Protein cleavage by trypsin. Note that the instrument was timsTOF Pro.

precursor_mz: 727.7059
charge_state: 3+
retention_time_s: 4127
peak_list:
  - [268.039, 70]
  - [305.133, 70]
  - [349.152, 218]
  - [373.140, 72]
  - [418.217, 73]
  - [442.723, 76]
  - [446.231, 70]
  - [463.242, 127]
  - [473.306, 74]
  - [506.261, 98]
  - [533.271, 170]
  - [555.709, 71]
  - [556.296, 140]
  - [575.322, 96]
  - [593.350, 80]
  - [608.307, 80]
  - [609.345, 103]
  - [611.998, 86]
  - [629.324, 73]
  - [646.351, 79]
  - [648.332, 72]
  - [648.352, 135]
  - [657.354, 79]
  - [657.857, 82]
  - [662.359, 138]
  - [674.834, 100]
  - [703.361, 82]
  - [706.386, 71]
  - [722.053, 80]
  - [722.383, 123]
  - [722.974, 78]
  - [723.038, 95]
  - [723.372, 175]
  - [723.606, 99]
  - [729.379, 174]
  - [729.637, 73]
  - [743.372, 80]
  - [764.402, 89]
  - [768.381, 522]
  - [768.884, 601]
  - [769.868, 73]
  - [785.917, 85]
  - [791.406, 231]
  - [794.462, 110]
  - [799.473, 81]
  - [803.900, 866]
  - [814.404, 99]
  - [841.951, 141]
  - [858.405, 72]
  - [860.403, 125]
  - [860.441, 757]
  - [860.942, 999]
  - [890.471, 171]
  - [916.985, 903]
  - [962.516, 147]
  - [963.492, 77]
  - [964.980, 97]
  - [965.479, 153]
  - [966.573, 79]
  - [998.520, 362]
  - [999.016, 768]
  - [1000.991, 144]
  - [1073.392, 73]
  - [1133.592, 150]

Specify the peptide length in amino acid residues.
19 amino acid residues.

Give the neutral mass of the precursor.
2180.096 Da; that is (m/z − 1.00728) times 3.

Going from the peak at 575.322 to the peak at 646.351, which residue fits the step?
Spacing 71.029 -> alanine (A), residue mass 71.037.

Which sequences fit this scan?
  GQYILAGMDVDKVENYPIR [99%]

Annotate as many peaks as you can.
860.942	y15^2+ M+1
916.985	y16^2+
803.900	y14^2+
999.016	y17^2+ M+1
860.441	y15^2+
768.884	y13^2+ M+1
768.381	y13^2+
998.520	y17^2+
791.406	y6
349.152	b3
890.471	y7
1133.592	y9
662.359	y5
575.322	b5
646.351	b6
629.324	b6-NH3

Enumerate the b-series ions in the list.
b3, b5 and b6.